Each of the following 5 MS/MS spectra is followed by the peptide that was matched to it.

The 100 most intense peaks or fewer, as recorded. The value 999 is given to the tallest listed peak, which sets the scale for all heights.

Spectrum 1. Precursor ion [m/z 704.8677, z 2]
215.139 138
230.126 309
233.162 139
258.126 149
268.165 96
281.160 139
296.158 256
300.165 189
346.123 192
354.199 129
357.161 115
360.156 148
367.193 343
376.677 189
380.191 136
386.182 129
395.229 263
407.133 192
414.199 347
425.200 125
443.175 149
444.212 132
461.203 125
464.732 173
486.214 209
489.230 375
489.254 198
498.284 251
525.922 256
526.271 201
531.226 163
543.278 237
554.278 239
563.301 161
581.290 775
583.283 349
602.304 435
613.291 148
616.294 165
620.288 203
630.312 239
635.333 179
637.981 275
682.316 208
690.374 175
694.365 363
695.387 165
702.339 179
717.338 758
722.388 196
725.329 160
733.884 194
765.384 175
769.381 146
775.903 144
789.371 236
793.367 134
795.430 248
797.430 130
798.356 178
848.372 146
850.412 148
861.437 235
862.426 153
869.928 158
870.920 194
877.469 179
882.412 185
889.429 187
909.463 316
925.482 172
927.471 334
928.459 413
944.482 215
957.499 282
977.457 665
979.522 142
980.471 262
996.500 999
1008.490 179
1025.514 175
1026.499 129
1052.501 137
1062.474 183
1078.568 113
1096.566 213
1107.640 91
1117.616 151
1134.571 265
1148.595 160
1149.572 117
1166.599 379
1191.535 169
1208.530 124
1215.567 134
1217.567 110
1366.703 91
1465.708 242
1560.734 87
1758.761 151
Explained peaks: {"367.193": "y3 +YGK", "581.290": "y5 +DV", "694.365": "y6 +L", "795.430": "y7 +T", "909.463": "y8 +N", "996.500": "y9 +S", "1166.599": "y11 +AV", "1148.595": "y11-H2O", "1149.572": "y11-NH3", "296.158": "b3-H2O", "395.229": "b4-H2O", "1025.514": "b10-NH3", "215.139": "a2"}
Sequences that fit:
1) EIAVSNTLDVYGK - 0.99
Mods: none; Precursor error: -2.6 ppm; Share of listed intensity explained: 21%; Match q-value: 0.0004; Stretches of unproven order: E1-I2, A3-V4, D9-V10, Y11-K13

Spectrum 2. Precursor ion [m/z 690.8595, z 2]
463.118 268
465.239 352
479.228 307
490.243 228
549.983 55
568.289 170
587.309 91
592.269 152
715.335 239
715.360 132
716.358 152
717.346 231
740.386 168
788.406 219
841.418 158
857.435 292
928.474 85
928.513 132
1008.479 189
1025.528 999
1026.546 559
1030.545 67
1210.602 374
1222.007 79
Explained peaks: {"587.309": "y4", "715.360": "y6 +AG", "857.435": "y8 +AA", "928.474": "y9 +A", "1025.528": "y10 +P", "1210.602": "y12 +GQ"}
Sequences that fit:
1) AVGQPAAAAGHFQR - 0.90
Mods: none; Precursor error: -1.0 ppm; Share of listed intensity explained: 35%; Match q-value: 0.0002; Stretches of unproven order: A1-V2, G3-Q4, A9-G10, H11-R14

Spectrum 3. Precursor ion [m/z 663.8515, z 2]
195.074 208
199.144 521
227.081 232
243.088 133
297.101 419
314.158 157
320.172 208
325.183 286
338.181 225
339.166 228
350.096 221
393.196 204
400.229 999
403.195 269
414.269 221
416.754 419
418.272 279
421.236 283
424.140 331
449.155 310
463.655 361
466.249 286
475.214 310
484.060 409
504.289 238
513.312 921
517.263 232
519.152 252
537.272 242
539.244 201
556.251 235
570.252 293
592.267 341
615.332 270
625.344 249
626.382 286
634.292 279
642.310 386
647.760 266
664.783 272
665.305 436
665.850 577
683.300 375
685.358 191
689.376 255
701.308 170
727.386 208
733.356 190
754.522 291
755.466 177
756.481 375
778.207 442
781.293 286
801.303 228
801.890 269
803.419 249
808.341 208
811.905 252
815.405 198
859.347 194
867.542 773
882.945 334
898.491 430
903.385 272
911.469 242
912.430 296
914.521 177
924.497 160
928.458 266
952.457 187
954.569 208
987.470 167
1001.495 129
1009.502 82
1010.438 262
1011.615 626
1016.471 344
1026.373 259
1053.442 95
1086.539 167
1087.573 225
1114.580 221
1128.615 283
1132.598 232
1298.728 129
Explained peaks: {"400.229": "y3 +PQR", "513.312": "y4 +L", "867.542": "y7 +LQL", "954.569": "y8 +S", "701.308": "b7", "683.300": "b7-H2O"}
Sequences that fit:
1) EADGSLQLLPQR - 0.90
Mods: none; Precursor error: -4.1 ppm; Share of listed intensity explained: 14%; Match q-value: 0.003; Stretches of unproven order: E1-G4, L6-Q7, P10-R12

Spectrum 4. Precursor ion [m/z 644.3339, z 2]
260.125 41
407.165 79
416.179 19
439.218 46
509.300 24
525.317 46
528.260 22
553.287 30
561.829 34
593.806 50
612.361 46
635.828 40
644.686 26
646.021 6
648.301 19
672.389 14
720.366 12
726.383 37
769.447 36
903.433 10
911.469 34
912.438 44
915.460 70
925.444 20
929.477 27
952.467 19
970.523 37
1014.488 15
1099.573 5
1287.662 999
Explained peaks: {"525.317": "y4", "612.361": "y5 +S", "929.477": "y8 +SET", "1099.573": "y10 +AV", "593.806": "y11++ +S", "260.125": "b3 +TSA", "911.469": "y8-H2O", "912.438": "y8-NH3", "635.828": "precursor-NH3++", "1287.662": "precursor"}
Sequences that fit:
1) TSAVSETSPRPR - 0.90
Mods: none; Precursor error: -3.6 ppm; Share of listed intensity explained: 70%; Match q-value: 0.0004; Stretches of unproven order: S5-T7, P9-R12

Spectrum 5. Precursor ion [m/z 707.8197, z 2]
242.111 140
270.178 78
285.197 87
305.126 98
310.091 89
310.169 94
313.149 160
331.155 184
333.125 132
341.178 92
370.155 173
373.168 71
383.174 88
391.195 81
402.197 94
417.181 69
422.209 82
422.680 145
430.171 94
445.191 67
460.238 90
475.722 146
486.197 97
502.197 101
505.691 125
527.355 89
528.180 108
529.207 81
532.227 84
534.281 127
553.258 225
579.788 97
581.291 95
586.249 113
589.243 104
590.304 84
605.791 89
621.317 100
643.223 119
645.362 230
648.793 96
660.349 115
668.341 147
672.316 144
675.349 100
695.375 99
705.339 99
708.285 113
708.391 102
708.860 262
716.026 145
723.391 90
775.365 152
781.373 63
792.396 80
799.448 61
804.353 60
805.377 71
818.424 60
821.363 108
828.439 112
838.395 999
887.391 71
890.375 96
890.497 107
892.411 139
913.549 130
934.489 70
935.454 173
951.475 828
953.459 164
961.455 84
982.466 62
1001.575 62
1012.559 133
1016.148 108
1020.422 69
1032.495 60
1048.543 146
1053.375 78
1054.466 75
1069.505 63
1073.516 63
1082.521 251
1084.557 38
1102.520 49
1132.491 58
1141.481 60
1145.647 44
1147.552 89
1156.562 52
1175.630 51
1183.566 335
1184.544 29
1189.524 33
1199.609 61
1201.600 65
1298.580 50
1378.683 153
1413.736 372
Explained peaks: {"553.258": "y4", "781.373": "y6 +DI", "391.195": "y6++", "838.395": "y7 +G", "951.475": "y8 +L", "1082.521": "y9 +M", "1183.566": "y10 +T", "333.125": "b3 +AC[Carbamidomethyl]T", "373.168": "y3-NH3", "821.363": "y7-NH3", "305.126": "a3", "417.181": "internal MLGD"}
Sequences that fit:
1) AC[Carbamidomethyl]TMLGDIYNEK - 0.99
Mods: carbamidomethylation on C2; Precursor error: -1.4 ppm; Share of listed intensity explained: 27%; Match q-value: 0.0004; Stretches of unproven order: A1-C2, D7-I8, Y9-K12

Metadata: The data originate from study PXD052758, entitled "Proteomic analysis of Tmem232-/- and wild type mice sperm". Biological source: Mus musculus. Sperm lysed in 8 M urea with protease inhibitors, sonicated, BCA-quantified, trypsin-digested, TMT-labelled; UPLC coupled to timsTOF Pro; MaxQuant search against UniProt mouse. Proteins were proteolysed with trypsin. Data acquired on timsTOF Pro. Charge deconvolution was applied to those fragments whose charge was readable.